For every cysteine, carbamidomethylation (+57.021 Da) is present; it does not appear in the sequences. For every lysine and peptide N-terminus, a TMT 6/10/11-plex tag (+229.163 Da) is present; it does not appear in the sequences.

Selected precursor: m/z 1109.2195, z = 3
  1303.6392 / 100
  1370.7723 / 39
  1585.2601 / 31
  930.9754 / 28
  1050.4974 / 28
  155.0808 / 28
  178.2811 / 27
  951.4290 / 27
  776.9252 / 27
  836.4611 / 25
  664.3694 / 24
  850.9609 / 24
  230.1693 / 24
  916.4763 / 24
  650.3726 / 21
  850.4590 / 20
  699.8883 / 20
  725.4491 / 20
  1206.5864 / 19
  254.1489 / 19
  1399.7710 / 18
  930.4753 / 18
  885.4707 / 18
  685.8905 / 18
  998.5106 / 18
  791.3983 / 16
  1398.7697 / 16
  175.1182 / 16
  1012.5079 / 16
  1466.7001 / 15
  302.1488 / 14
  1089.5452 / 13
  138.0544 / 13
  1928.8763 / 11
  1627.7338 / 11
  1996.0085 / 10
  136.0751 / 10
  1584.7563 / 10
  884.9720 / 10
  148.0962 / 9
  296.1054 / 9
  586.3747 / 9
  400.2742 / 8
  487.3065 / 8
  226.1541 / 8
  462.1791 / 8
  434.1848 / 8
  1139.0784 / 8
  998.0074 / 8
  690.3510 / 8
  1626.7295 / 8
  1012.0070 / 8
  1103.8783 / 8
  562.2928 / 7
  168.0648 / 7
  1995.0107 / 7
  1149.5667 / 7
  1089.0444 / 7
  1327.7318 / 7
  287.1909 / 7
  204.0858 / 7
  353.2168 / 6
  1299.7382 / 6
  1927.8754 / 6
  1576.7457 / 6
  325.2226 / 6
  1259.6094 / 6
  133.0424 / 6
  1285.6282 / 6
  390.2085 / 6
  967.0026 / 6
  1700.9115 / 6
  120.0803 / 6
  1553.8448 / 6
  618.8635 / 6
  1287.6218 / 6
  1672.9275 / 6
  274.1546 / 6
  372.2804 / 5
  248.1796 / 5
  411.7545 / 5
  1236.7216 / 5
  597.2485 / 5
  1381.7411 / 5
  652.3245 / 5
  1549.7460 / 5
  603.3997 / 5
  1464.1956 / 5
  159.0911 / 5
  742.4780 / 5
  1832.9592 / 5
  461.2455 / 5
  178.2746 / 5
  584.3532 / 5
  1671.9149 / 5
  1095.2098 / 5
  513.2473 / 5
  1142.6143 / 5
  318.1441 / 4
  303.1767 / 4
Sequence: GLSVRPLSQCAPGFCYPGVVCTQTASGAR
Match confidence: high
Also possible: none in contention
Mods: only the fixed ones
Monoisotopic mass: 3324.6369 Da
Matched intensity: 66%
Cleavages seen: 23 of 28
Protein: Cartilage oligomeric matrix protein (COMP, A0A8C0TII3)
Position in protein: 81-109
Fragment ions: y1 = 175.1182, y3 = 303.1767, y4 = 390.2085, y5 = 461.2455, y6 = 562.2928, y7 = 690.3510, y8 = 791.3983, y9 = 951.4290, y10 = 1050.4974, y11 = 1149.5667, y12 = 1206.5864, y13 = 1303.6392, y13++ = 652.3245, y14 = 1466.7001, y15 = 1626.7295, y18 = 1927.8754, b1 = 287.1909, b2 = 400.2742, b3 = 487.3065, b4 = 586.3747, b5 = 742.4780, b9++ = 584.3532, b10 = 1327.7318, b10++ = 664.3694, b11 = 1398.7697, b11++ = 699.8883, b13++ = 776.9252, b14++ = 850.4590, b15++ = 930.4753, b16++ = 1012.0070, b18++ = 1089.0444, y13-H2O = 1285.6282, b5-NH3 = 725.4491, b6-NH3++ = 411.7545, b11-NH3 = 1381.7411, b21-NH3++ = 1259.6094, a2 = 372.2804, a10 = 1299.7382, a11 = 1370.7723, int PG = 155.0808, int PGV = 254.1489, int PGF = 302.1488, int YPG = 318.1441, int PGVV = 353.2168, int PGFC = 462.1791, int PGVVC = 513.2473, imm(F) = 120.0803, imm(C(cam)) = 133.0424, imm(Y) = 136.0751, tag ion = 230.1693, b14++ iso1 = 850.9609, b15++ iso1 = 930.9754, b16++ iso1 = 1012.5079, b18++ iso1 = 1089.5452, b11 iso1 = 1399.7710, y15 iso1 = 1627.7338, y18 iso1 = 1928.8763

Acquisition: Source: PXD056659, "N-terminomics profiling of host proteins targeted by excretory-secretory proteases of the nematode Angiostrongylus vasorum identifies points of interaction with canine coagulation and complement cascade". Species in the dataset: Canis lupus familiaris and Angiostrongylus vasorum. Sample conditions: material: plasma (citrate); health: healthy; tmt channels: Angiostrongylus vasorum ESP-treated and PBS control, 5 dogs each; extract: post-polymer N-terminal peptides (TAILS). The proteins were cleaved with trypsin. Instrument = Orbitrap Fusion Lumos; fragmentation = HCD.